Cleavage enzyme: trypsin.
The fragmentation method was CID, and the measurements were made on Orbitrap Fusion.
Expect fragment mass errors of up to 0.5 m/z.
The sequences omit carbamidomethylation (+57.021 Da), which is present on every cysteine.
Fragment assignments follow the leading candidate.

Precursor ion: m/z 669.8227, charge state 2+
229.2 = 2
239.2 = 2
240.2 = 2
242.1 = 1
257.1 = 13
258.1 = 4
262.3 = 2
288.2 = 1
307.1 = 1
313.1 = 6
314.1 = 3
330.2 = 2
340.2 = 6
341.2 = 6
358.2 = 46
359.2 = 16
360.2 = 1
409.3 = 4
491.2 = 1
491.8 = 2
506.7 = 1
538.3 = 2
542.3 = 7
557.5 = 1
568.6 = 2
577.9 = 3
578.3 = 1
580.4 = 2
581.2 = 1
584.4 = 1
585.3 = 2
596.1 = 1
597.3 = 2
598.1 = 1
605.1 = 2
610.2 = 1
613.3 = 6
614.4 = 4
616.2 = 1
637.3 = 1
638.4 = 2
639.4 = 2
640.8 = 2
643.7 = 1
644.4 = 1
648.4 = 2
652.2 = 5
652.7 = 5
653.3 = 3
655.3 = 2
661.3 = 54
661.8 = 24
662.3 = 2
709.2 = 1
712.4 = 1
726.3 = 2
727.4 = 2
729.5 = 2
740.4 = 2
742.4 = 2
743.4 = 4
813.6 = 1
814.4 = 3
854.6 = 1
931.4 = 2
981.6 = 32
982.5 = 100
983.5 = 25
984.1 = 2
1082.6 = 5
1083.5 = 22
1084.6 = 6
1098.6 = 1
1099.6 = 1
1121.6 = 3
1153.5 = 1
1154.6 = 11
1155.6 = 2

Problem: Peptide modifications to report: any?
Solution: No reportable modification.

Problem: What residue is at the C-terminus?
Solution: Arginine (R).

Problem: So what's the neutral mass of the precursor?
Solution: Applying (m/z − 1.00728) × 2 yields 1337.631 Da.

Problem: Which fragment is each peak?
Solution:
* 262.3 = y2 +SR
* 409.3 = y3 +F
* 613.3 = y5 +GF
* 981.6 = y9
* 1082.6 = y10 +T
* 257.1 = b3 +NAA
* 358.2 = b4 +T
* 726.3 = b8
* 340.2 = b4-H2O
* 580.4 = b7-NH3
* 359.2 = b4 isotope

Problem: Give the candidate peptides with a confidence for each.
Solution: NAATPAAEGFFSR
Confidence in the match: firm, 99%

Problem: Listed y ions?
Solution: y2, y3, y5, y9 and y10.

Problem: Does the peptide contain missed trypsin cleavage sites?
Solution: It has none.